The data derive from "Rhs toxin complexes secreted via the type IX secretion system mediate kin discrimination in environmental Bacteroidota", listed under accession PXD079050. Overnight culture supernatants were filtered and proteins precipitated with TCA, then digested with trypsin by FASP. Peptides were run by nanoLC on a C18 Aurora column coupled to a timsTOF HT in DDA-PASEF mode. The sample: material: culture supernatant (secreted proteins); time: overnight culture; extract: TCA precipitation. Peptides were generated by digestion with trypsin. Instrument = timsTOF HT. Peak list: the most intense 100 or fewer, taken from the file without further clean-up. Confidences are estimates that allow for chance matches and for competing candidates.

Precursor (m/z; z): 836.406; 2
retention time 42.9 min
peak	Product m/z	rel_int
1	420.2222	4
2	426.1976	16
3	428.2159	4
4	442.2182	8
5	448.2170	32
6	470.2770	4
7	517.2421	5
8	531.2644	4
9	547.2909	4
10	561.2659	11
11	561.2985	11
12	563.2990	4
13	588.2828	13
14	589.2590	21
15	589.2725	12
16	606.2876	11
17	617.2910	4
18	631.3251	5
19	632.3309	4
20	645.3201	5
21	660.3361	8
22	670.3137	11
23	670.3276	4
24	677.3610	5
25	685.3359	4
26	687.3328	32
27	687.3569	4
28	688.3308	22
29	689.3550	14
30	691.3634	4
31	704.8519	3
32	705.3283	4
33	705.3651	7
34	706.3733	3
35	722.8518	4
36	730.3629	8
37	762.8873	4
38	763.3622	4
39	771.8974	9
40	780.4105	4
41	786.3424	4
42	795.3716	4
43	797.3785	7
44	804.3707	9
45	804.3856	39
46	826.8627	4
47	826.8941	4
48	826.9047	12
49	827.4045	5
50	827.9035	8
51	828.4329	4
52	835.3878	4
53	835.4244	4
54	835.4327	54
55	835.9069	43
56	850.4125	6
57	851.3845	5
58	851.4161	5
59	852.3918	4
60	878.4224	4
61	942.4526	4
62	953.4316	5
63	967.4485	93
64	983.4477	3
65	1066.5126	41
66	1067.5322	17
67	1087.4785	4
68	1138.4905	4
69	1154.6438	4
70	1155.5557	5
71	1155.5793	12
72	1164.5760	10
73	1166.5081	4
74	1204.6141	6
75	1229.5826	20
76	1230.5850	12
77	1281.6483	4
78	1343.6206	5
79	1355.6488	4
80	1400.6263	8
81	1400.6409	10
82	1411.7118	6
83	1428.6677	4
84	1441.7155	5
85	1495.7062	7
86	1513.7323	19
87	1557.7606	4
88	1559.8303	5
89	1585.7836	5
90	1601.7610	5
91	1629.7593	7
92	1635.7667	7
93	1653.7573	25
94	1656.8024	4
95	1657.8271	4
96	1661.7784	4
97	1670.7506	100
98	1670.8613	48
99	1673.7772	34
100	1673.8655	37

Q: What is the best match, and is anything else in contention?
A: ASLGNYVYDQISADR (very high)

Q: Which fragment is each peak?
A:
mz,ion
967.4485,y8
1066.5126,y9
804.3856,y7
448.2170,y4
589.2590,b6-NH3
1229.5826,y10
1513.7323,y13
426.1976,b5-NH3
689.3550,y6
588.2828,b6-H2O
1230.5850,y10 13C
606.2876,b6
561.2985,y5
1400.6409,y12
1495.7062,y13-H2O
705.3651,b7
850.4125,b8-H2O
1343.6206,y11
677.3610,a7
851.3845,b8-NH3
851.4161,b8-H2O 13C
852.3918,b8-NH3 13C
983.4477,b9
706.3733,b7 13C

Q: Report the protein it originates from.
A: SusC/RagA family TonB-linked outer membrane protein (D1631_09325, A0A3M7TF19), residues 762 to 776 (other genes whose proteins hold it: 1).